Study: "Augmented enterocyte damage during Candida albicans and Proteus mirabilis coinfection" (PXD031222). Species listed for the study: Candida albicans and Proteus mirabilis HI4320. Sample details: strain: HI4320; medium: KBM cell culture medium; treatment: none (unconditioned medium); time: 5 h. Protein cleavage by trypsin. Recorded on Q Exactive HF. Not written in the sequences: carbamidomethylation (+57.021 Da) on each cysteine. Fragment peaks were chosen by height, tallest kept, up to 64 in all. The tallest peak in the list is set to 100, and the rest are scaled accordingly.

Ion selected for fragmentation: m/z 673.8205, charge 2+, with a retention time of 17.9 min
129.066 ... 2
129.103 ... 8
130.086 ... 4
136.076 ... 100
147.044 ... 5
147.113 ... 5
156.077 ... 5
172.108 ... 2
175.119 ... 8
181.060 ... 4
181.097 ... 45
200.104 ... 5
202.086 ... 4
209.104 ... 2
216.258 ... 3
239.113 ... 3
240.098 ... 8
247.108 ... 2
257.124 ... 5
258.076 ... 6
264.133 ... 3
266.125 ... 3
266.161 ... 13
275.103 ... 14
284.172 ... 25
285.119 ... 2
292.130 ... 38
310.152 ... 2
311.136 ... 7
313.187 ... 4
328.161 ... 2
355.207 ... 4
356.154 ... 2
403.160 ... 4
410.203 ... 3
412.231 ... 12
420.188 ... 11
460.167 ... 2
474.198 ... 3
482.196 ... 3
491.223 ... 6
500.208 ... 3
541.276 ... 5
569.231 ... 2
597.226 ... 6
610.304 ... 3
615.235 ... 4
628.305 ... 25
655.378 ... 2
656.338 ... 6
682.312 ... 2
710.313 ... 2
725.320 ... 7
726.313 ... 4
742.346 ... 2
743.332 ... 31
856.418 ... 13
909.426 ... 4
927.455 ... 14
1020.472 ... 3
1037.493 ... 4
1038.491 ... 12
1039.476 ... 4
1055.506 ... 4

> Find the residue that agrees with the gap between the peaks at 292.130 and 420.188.
The gap is 128.058, which matches glutamine (Q), residue mass 128.059.

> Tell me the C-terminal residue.
It is lysine (K).

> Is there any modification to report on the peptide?
Yes, this peptide has deamidation on N6.

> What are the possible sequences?
YQQAIN[Deamidated]SEGAHK
Posterior probability: 0.99

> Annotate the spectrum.
y1 = 147.113; y2 = 284.172; y3 = 355.207; y4 = 412.231; y5 = 541.276; y6 = 628.305; y7 = 743.332; y8 = 856.418; y9 = 927.455; y10 = 1055.506; b2 = 292.130; b3 = 420.188; b4 = 491.223; y1-H2O = 129.103; y1-NH3 = 130.086; y2-H2O = 266.161; y7-H2O = 725.320; y7-NH3 = 726.313; y10-H2O = 1037.493; y10-NH3 = 1038.491; b2-NH3 = 275.103; b3-NH3 = 403.160; b4-NH3 = 474.198; a2 = 264.133; internal-GA = 129.066; internal-QA-CO = 172.108; internal-QA = 200.104; internal-AH = 209.104; internal-QQ = 257.124; internal-GAH = 266.125; internal-QAI = 313.187; internal-QQA = 328.161; imm Y = 136.076

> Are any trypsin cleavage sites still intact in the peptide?
No site was missed.

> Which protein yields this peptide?
Peptide methionine sulfoxide reductase MsrA (msrA, B4F290, Proteus mirabilis), residues 157 to 168.

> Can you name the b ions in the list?
b2, b3 and b4.